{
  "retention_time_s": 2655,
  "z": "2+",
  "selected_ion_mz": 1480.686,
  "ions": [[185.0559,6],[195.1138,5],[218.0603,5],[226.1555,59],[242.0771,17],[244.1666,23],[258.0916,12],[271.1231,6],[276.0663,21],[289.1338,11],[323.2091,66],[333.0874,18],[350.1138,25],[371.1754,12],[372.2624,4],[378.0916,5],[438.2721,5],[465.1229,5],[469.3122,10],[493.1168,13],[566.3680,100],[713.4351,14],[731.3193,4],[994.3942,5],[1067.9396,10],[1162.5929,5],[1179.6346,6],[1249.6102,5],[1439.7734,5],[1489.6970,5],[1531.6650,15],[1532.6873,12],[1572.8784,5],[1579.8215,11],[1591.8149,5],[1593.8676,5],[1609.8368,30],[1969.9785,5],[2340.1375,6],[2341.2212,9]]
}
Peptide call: DC[Carbamidomethyl]GC[Carbamidomethyl]KPC[Carbamidomethyl]IC[Carbamidomethyl]TVPEVSSVFIFPPKPK + a potassium ion in place of a proton (+37.956 Da) (site open)
Match confidence: fairly confident, 90%
Fragment assignments:
195.11	int. PP
218.06	int. C[Carbamidomethyl]G
226.16	y2-H2O
244.17	y2
258.09	int. PC[Carbamidomethyl]
276.07	b2
289.13	int. C[Carbamidomethyl]K
323.21	int. PPK
333.09	b3
371.18	int. PC[Carbamidomethyl]I
372.26	y3
378.09	int. C[Carbamidomethyl]GC[Carbamidomethyl]
465.12	a4
469.31	y4
493.12	b4
566.37	y5
713.44	y6
731.32	int. PC[Carbamidomethyl]IC[Carbamidomethyl]TV
994.39	b17^2+
1067.94	b18^2+
1591.81	y14-H2O
1609.84	y14
1969.98	y17
2340.14	y20

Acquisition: Source organism: Homo sapiens. FLAG-M2 magnetic bead immunoprecipitation; on-bead urea denaturation, TCEP reduction, chloroacetamide alkylation, LysC/trypsin digestion, C18 stage tip cleanup (SP3 for detergent-containing samples); LC-MS/MS on Q Exactive. Conditions of this sample: strain: HUDEP-2. Digestion of the proteins employed trypsin. The measurements used Q Exactive as the mass spectrometer and HCD for fragmentation.